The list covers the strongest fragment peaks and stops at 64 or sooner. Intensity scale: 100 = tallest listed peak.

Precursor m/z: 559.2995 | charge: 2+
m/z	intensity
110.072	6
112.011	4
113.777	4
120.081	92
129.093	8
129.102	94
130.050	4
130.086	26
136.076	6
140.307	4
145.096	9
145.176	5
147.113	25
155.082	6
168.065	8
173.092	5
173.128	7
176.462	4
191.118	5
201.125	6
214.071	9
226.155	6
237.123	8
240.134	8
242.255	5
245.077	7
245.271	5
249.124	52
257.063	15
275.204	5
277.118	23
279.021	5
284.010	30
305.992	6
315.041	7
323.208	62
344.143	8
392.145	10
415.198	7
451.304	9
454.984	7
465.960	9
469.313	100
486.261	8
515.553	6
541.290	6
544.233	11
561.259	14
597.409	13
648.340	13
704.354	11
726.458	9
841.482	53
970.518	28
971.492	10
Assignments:
120.081: imm. F
129.102: y1-H2O
130.086: y1-NH3
147.113: y1
226.155: internal KP
245.077: internal ED
249.124: a2
275.204: y2
277.118: b2
323.208: internal KPP
392.145: b3
451.304: y4-H2O
469.313: y4
597.409: y5
726.458: y6
841.482: y7
970.518: y8
971.492: b8
Suggested sequence: FEDEKPPKK (99%)
Monoisotopic mass: 1116.5815 Da; Precursor mass error: +2.6 ppm; Matched intensity: 69%; Bond coverage: 7 of 8

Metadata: Sample from Homo sapiens. Fragmentation mode: HCD.